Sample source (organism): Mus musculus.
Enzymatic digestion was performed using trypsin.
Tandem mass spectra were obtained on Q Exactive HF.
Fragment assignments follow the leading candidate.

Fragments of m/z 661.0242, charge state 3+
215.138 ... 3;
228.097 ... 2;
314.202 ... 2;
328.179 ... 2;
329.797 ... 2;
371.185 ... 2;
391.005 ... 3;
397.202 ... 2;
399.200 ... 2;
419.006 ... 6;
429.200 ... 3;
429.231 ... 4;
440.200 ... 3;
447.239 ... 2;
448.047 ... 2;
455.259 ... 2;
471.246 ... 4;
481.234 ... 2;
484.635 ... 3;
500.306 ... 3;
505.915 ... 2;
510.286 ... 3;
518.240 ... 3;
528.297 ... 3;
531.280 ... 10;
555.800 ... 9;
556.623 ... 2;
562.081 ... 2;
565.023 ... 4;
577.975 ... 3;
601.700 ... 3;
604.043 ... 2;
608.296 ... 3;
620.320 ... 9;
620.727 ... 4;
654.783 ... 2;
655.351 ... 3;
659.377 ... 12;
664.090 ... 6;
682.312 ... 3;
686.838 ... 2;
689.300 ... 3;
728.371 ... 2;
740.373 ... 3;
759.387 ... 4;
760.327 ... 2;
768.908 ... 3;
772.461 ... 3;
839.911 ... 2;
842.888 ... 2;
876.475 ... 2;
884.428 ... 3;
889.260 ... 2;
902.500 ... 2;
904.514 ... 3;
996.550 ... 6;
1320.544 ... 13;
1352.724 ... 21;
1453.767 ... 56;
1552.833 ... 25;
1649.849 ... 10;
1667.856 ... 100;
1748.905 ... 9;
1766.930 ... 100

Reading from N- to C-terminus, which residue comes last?
It is arginine (R).

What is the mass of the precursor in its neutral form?
1980.051 Da, calculated as (m/z − 1.00728) × 3.

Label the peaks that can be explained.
[(1766.930, "y15"), (1667.856, "y14"), (1453.767, "y12"), (1552.833, "y13"), (1352.724, "y11"), (659.377, "y5"), (531.280, "y4"), (1649.849, "y14-H2O"), (1748.905, "y15-H2O"), (620.320, "y10²⁺"), (555.800, "y9²⁺"), (996.550, "y8"), (429.231, "b4"), (500.306, "a5"), (528.297, "b5"), (655.351, "precursor-NH3³⁺"), (510.286, "b5-H2O"), (215.138, "b2"), (772.461, "y6"), (556.623, "y14³⁺"), (455.259, "y7²⁺"), (314.202, "b3")]

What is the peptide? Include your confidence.
  TLVDVTLENSHIKDQIR (secure)